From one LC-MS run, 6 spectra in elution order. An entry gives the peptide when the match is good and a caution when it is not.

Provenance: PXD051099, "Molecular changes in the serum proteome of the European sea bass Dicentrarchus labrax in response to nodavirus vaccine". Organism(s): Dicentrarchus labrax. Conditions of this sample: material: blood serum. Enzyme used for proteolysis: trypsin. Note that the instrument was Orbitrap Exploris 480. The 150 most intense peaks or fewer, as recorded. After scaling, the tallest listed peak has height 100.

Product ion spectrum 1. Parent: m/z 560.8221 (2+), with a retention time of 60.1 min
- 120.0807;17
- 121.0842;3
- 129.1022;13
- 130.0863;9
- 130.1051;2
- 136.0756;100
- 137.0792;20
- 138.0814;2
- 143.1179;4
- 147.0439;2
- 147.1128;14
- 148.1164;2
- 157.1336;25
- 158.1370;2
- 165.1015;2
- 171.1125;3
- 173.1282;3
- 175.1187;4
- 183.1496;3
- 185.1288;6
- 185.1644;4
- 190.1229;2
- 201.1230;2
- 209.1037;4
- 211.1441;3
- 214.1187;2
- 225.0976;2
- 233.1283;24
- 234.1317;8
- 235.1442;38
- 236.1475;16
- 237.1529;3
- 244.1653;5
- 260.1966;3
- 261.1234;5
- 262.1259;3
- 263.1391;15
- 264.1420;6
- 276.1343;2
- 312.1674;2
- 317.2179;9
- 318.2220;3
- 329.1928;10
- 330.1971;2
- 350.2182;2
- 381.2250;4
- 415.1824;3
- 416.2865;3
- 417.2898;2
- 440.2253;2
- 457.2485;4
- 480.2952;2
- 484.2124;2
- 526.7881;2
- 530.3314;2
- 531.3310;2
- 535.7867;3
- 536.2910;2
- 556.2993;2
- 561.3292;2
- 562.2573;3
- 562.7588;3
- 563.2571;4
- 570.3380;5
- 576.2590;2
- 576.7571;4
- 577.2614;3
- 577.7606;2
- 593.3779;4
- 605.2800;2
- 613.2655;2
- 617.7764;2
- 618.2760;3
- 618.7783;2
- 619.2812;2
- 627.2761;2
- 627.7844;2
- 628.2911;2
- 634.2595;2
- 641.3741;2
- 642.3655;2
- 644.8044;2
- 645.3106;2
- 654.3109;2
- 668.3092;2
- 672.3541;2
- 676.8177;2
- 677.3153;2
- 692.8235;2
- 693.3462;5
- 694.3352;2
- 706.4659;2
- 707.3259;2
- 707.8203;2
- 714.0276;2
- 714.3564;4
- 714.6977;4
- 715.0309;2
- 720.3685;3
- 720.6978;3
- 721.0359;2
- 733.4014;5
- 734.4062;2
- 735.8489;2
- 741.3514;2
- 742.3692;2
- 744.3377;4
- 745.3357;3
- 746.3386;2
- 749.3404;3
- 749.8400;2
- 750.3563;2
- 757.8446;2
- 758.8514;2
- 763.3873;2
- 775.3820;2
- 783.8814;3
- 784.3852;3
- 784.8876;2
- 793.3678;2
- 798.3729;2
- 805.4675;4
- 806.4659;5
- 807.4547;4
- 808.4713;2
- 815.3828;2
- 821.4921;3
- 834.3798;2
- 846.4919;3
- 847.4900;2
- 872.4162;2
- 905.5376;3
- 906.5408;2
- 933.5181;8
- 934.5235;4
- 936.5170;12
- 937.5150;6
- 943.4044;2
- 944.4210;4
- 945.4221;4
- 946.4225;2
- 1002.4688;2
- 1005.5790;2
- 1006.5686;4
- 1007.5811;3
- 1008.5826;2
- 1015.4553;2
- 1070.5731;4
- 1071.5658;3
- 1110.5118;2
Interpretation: AIDDIIVHPK (very high)
Modified residues: none
Precursor error: +0.7 ppm
Interpreted peaks: {"129.1022": "y1-H2O", "130.0863": "y1-NH3", "130.1051": "y1-H2O+i", "147.1128": "y1", "148.1164": "y1+i", "157.1336": "a2", "158.1370": "a2+i", "185.1288": "b2", "244.1653": "y2", "381.2250": "y3", "415.1824": "b4", "480.2952": "y4", "593.3779": "y5", "706.4659": "y6", "821.4921": "y7", "936.5170": "y8", "937.5150": "y8+i"}

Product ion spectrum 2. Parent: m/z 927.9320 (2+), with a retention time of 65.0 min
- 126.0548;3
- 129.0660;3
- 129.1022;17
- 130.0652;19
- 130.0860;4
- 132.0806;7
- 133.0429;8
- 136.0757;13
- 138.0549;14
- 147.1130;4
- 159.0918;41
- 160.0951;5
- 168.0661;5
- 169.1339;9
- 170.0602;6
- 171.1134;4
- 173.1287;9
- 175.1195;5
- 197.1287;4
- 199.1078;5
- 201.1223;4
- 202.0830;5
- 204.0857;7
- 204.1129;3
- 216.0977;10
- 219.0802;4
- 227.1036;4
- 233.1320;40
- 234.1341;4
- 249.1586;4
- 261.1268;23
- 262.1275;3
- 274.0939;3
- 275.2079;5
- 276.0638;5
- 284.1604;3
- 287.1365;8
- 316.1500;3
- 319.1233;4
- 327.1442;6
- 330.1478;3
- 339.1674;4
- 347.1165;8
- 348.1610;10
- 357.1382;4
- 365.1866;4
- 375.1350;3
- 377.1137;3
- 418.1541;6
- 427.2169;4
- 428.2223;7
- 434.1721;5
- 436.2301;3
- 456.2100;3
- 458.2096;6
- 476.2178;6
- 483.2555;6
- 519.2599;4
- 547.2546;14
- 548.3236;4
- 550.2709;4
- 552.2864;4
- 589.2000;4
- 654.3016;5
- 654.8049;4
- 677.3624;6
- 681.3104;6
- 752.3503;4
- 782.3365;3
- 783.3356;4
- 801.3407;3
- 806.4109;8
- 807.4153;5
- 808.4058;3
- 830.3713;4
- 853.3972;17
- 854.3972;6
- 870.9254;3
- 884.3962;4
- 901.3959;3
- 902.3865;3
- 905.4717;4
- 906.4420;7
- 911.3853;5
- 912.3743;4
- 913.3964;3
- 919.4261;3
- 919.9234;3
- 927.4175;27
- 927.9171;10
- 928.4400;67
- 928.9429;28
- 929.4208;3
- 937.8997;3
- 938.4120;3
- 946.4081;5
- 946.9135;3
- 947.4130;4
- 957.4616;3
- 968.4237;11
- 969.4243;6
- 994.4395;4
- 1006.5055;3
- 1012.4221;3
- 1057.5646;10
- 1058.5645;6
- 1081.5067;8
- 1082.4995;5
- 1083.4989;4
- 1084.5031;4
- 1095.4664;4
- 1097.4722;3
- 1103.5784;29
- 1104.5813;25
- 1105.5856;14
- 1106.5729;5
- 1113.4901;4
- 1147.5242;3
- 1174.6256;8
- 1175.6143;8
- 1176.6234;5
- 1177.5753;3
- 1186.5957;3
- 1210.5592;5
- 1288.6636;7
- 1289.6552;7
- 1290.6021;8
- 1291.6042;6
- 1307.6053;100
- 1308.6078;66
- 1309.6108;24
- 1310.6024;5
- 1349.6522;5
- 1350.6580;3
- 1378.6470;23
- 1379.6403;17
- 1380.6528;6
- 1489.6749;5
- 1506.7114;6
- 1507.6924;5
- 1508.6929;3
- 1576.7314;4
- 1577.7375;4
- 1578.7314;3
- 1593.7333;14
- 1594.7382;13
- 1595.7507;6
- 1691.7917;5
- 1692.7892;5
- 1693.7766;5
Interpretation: M(ox)ISQAPELDTAMNFNR selected as M+1 (very high)
Modified residues: oxidation on M1
Interpreted peaks: {"173.1287": "internal IS-CO", "175.1195": "y1", "197.1287": "b2-CH4SO", "199.1078": "internal PE-CO", "201.1223": "internal IS", "216.0977": "internal SQ", "227.1036": "internal PE", "233.1320": "a2", "234.1341": "a2+i", "261.1268": "b2", "262.1275": "b2+i", "284.1604": "b3-CH4SO", "287.1365": "internal SQA", "330.1478": "b3-H2O", "348.1610": "b3", "436.2301": "y3", "458.2096": "b4-H2O", "476.2178": "b4", "483.2555": "b5-CH4SO", "519.2599": "a5", "547.2546": "b5", "550.2709": "y4", "654.3016": "y11^2", "654.8049": "y11^2+i", "681.3104": "y5", "752.3503": "y6", "853.3972": "y7", "854.3972": "y7+i", "968.4237": "y8", "969.4243": "y8+i", "1081.5067": "y9", "1084.5031": "b10-H2O", "1210.5592": "y10", "1307.6053": "y11", "1308.6078": "y11+i", "1309.6108": "y11+2i", "1378.6470": "y12", "1379.6403": "y12+i", "1380.6528": "y12+2i", "1489.6749": "y13-NH3", "1506.7114": "y13", "1593.7333": "y14", "1594.7382": "y14+i", "1595.7507": "y14+2i"}

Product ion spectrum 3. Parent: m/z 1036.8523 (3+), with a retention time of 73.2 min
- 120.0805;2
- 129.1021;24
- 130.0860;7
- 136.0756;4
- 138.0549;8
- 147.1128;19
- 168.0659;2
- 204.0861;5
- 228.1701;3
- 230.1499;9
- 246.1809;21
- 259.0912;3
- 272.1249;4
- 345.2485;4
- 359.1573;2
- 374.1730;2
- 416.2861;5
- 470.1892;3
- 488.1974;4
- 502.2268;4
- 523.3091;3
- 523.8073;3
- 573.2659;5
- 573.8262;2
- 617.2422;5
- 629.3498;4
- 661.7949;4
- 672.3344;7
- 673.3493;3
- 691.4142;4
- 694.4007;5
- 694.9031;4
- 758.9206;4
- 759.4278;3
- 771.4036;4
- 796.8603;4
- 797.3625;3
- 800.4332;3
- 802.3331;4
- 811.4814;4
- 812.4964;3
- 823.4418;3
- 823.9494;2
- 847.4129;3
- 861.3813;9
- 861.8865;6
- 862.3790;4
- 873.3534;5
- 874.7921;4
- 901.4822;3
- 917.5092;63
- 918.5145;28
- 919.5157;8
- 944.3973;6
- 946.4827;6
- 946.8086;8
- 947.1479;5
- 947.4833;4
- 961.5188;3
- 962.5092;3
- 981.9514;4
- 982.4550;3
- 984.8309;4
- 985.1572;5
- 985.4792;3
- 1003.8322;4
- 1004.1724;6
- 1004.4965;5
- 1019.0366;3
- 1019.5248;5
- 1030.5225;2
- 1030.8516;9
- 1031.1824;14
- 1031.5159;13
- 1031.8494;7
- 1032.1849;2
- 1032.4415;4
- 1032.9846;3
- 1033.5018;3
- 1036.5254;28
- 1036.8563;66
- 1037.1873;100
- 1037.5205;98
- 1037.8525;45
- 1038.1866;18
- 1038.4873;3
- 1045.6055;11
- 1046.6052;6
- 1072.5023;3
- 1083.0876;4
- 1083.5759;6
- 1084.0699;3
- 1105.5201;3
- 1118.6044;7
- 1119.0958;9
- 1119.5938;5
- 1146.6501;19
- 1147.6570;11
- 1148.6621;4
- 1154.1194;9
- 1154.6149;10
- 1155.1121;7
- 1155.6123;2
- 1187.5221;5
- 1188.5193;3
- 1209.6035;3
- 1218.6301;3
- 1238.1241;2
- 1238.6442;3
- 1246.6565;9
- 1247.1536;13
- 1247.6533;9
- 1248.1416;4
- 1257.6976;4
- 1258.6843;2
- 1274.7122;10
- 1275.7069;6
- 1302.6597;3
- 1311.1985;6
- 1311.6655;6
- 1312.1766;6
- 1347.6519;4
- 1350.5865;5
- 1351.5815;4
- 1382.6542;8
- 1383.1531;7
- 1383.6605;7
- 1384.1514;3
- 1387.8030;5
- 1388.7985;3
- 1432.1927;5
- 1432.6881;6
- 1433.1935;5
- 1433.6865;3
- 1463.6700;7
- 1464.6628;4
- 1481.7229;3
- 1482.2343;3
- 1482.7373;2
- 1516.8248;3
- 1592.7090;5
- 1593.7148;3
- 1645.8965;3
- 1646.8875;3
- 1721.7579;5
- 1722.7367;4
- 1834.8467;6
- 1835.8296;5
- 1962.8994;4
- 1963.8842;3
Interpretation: VGDSEQ(deam)GQAAKDYIEELQTKPEFQAVVK (very high)
Modified residues: deamidation on Q6
Precursor error: +1.7 ppm
Interpreted peaks: {"120.0805": "immonium F", "129.1021": "a2", "130.0860": "y1-NH3", "136.0756": "immonium Y", "147.1128": "y1", "228.1701": "y2-H2O", "230.1499": "internal TK", "246.1809": "y2", "259.0912": "internal EQ(deam)", "272.1249": "b3", "345.2485": "y3", "359.1573": "b4", "374.1730": "internal PEF", "416.2861": "y4", "470.1892": "b5-H2O", "488.1974": "b5", "502.2268": "internal PEFQ", "523.3091": "y9^2", "523.8073": "y9^2+i", "573.2659": "internal PEFQA", "573.8262": "y10^2", "617.2422": "b6", "629.3498": "y11-NH3^2", "672.3344": "internal PEFQAV", "691.4142": "y6", "694.4007": "y12^2", "694.9031": "y12^2+i", "758.9206": "y13^2", "759.4278": "y13^2+i", "796.8603": "b15^2", "797.3625": "b15^2+i", "802.3331": "b8", "823.4418": "y14^2", "823.9494": "y14^2+i", "861.3813": "b16^2", "861.8865": "b16^2+i", "873.3534": "b9", "917.5092": "y8", "918.5145": "y8+i", "919.5157": "y8+2i", "944.3973": "b10", "946.4827": "y25^3", "961.5188": "y16^2", "981.9514": "b18^2", "982.4550": "b18^2+i", "1003.8322": "y27^3", "1004.1724": "y27^3+i", "1019.0366": "y17^2", "1030.8516": "precursor-H2O^3", "1031.1824": "precursor-H2O^3+i", "1031.5159": "precursor-H2O^3+2i", "1031.8494": "precursor-H2O^3+3i", "1036.8563": "precursor^3", "1037.1873": "precursor^3+i", "1037.5205": "precursor^3+2i", "1037.8525": "precursor^3+3i", "1045.6055": "y9", "1046.6052": "y9+i", "1072.5023": "b11", "1083.0876": "y18^2", "1118.6044": "y19^2", "1146.6501": "y10", "1147.6570": "y10+i", "1148.6621": "y10+2i", "1154.1194": "y20^2", "1154.6149": "y20^2+i", "1155.1121": "y20^2+2i", "1155.6123": "y20^2+3i", "1187.5221": "b12", "1188.5193": "b12+i", "1246.6565": "y22^2", "1247.1536": "y22^2+i", "1247.6533": "y22^2+2i", "1257.6976": "y11-NH3", "1274.7122": "y11", "1275.7069": "y11+i", "1302.6597": "y23-NH3^2", "1311.1985": "y23^2", "1350.5865": "b13", "1351.5815": "b13+i", "1382.6542": "b25^2", "1383.1531": "b25^2+i", "1383.6605": "b25^2+2i", "1384.1514": "b25^2+3i", "1387.8030": "y12", "1388.7985": "y12+i", "1432.1927": "b26^2", "1432.6881": "b26^2+i", "1433.1935": "b26^2+2i", "1433.6865": "b26^2+3i", "1463.6700": "b14", "1464.6628": "b14+i", "1481.7229": "b27^2", "1482.2343": "b27^2+i", "1482.7373": "b27^2+2i", "1516.8248": "y13", "1592.7090": "b15", "1593.7148": "b15+i", "1645.8965": "y14", "1646.8875": "y14+i", "1721.7579": "b16", "1834.8467": "b17", "1962.8994": "b18"}

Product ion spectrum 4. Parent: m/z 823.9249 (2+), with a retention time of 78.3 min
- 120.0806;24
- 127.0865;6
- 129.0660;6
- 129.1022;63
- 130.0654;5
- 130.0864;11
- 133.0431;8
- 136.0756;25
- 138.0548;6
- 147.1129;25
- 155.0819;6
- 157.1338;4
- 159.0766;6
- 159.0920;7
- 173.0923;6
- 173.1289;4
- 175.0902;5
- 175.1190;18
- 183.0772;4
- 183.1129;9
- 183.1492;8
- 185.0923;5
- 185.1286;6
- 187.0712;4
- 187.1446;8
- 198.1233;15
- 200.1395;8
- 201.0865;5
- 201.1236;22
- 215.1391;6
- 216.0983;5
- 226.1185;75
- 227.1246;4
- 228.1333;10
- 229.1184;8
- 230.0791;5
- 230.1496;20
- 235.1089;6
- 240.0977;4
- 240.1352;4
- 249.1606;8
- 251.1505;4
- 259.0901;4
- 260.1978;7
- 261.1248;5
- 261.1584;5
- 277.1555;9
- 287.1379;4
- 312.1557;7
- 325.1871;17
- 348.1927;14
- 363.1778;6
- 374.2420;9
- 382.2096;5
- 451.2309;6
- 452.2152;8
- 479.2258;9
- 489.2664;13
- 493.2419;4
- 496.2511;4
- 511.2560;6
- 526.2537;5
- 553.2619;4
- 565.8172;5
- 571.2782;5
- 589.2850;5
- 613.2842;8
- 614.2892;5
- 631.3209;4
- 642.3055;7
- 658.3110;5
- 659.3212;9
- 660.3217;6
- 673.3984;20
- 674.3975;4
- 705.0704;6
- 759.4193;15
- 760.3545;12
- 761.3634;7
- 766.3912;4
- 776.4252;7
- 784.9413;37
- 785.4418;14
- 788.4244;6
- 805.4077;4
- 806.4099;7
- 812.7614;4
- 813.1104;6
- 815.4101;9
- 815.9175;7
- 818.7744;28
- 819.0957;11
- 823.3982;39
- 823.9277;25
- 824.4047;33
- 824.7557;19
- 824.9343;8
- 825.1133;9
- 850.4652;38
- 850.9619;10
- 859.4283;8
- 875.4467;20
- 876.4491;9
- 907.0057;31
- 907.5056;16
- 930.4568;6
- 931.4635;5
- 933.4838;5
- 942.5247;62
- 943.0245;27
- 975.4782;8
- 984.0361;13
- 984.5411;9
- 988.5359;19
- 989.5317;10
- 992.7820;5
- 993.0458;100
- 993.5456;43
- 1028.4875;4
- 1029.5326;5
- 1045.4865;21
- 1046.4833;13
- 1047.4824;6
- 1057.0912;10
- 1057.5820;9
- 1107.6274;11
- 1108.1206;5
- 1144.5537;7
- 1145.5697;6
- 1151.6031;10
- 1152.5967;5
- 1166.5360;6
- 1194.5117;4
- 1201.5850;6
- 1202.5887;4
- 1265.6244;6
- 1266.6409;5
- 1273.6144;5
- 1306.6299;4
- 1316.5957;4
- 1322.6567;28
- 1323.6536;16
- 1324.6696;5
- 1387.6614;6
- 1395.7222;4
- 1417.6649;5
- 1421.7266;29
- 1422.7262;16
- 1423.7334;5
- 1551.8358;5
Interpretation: PQVGNYLSDAIDNIK (very high)
Modified residues: none
Precursor error: +2.5 ppm
Interpreted peaks: {"129.1022": "y1-H2O", "130.0864": "y1-NH3", "136.0756": "immonium Y", "147.1129": "y1", "198.1233": "a2", "226.1185": "b2", "227.1246": "b2+i", "260.1978": "y2", "325.1871": "b3", "374.2420": "y3", "382.2096": "b4", "479.2258": "b5-NH3", "489.2664": "y4", "496.2511": "b5", "631.3209": "a6", "659.3212": "b6", "660.3217": "b6+i", "673.3984": "y6", "674.3975": "y6+i", "766.3912": "y14-H2O^2", "788.4244": "y7", "815.4101": "precursor-NH3^2", "815.9175": "precursor-NH3^2+i", "823.9277": "precursor^2", "859.4283": "b8", "875.4467": "y8", "876.4491": "y8+i", "988.5359": "y9", "989.5317": "y9+i", "1028.4875": "b10-NH3", "1045.4865": "b10", "1046.4833": "b10+i", "1047.4824": "b10+2i", "1151.6031": "y10", "1152.5967": "y10+i", "1265.6244": "y11", "1273.6144": "b12", "1322.6567": "y12", "1323.6536": "y12+i", "1387.6614": "b13", "1421.7266": "y13", "1422.7262": "y13+i", "1423.7334": "y13+2i"}

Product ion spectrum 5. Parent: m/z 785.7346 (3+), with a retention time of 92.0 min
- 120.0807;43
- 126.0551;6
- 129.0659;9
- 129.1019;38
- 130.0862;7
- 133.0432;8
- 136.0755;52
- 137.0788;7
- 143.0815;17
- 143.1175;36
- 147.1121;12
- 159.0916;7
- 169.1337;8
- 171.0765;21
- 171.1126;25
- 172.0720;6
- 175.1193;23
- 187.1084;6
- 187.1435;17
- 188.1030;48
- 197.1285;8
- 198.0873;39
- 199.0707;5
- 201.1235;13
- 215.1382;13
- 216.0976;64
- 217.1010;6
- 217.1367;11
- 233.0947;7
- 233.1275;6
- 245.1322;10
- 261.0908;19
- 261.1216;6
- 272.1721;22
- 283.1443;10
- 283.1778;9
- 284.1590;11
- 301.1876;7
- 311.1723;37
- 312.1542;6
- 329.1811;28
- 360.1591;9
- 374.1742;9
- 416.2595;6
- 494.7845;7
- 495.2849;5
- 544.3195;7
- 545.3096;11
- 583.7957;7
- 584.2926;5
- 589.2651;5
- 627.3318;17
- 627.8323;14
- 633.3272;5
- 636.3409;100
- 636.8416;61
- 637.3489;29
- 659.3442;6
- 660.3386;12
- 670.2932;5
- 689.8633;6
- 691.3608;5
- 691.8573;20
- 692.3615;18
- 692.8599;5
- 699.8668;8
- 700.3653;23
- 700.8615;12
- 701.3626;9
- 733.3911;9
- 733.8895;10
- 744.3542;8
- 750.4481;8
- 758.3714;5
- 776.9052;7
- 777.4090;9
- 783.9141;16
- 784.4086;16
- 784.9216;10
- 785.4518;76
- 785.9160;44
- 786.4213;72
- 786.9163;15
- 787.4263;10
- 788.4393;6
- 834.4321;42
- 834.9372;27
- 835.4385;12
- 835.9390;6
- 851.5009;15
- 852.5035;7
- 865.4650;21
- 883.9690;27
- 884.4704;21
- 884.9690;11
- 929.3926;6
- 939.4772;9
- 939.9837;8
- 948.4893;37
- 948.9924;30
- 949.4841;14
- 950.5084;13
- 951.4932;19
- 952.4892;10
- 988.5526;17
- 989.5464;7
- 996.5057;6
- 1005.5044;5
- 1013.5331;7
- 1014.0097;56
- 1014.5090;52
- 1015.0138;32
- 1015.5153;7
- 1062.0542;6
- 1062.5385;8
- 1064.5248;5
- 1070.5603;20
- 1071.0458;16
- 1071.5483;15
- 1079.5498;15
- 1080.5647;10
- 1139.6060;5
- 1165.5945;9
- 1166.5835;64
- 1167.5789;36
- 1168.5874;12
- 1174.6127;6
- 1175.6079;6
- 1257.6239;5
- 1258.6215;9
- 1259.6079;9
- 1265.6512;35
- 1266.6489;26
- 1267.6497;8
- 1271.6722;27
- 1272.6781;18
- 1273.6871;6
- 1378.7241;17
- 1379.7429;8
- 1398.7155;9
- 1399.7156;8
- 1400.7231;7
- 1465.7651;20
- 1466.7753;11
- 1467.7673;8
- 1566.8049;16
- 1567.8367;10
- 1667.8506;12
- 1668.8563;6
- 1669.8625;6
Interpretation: NTIMEVTTSLVSQYKDQ(deam)LQR (low) or NTIMEVTTSLVSQ(deam)YKDQLQR (very low) or NTIMEVTTSLVSQYKDQLQ(deam)R (very low)
Interpreted peaks (top candidate): {"136.0755": "immonium Y", "137.0788": "immonium Y+i", "175.1193": "y1", "187.1084": "internal VS", "187.1435": "internal TI-CO", "188.1030": "a2", "197.1285": "internal TI-H2O", "198.0873": "b2-H2O", "199.0707": "b2-NH3", "201.1235": "internal VT", "215.1382": "internal TI", "216.0976": "b2", "217.1010": "b2+i", "217.1367": "internal IM-CO", "233.0947": "internal ME-CO", "245.1322": "internal IM", "261.0908": "internal ME", "301.1876": "a3", "311.1723": "b3-H2O", "312.1542": "b3-NH3", "329.1811": "b3", "360.1591": "internal MEV", "374.1742": "internal IME", "416.2595": "y3", "545.3096": "y4", "583.7957": "y9^2", "584.2926": "y9^2+i", "589.2651": "b5", "633.3272": "y10^2", "660.3386": "y5", "689.8633": "y11^2", "733.3911": "y12^2", "733.8895": "y12^2+i", "783.9141": "y13^2", "784.4086": "y13^2+i", "788.4393": "y6", "834.4321": "y14^2", "834.9372": "y14^2+i", "835.4385": "y14^2+2i", "835.9390": "y14^2+3i", "883.9690": "y15^2", "884.4704": "y15^2+i", "884.9690": "y15^2+2i", "939.4772": "y16-H2O^2", "939.9837": "y16-H2O^2+i", "948.4893": "y16^2", "948.9924": "y16^2+i", "951.4932": "y7", "952.4892": "y7+i", "1005.5044": "y17-NH3^2", "1014.0097": "y17^2", "1014.5090": "y17^2+i", "1015.0138": "y17^2+2i", "1015.5153": "y17^2+3i", "1062.5385": "y8-NH3", "1070.5603": "y18^2", "1079.5498": "y8", "1166.5835": "y9", "1167.5789": "y9+i", "1168.5874": "y9+2i", "1258.6215": "b12-H2O", "1259.6079": "b12-NH3", "1265.6512": "y10", "1266.6489": "y10+i", "1267.6497": "y10+2i", "1378.7241": "y11", "1465.7651": "y12", "1466.7753": "y12+i", "1467.7673": "y12+2i", "1566.8049": "y13", "1667.8506": "y14", "1668.8563": "y14+i", "1669.8625": "y14+2i"}

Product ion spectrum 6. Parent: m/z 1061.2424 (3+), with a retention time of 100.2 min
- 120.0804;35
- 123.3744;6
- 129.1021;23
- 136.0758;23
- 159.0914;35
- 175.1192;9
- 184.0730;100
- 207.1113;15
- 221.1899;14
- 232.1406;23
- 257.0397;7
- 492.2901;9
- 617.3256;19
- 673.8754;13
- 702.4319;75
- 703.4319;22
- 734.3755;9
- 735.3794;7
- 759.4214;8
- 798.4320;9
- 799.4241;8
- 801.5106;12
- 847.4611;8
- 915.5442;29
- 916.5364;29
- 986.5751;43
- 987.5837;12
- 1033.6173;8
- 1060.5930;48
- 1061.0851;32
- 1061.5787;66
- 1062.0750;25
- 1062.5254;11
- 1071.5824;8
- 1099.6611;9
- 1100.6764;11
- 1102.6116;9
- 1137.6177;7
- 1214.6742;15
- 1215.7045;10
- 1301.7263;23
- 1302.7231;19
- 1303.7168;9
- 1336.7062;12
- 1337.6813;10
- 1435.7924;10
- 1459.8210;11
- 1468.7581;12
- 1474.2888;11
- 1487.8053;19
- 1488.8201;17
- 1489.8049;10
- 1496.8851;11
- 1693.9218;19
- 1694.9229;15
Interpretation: SFPSFSALRPFVMLLWSDLANVPLFIGR selected as M+1 (high)
Modified residues: none
Interpreted peaks: {"120.0804": "immonium F", "159.0914": "immonium W", "175.1192": "y1", "207.1113": "a2", "232.1406": "y2", "492.2901": "y4", "702.4319": "y6", "703.4319": "y6+i", "734.3755": "b13^2", "801.5106": "y7", "847.4611": "b15^2", "915.5442": "y8", "986.5751": "y9", "987.5837": "y9+i", "1099.6611": "y10", "1214.6742": "y11", "1301.7263": "y12", "1302.7231": "y12+i", "1303.7168": "y12+2i", "1336.7062": "b12", "1487.8053": "y13", "1488.8201": "y13+i", "1693.9218": "b15", "1694.9229": "b15+i"}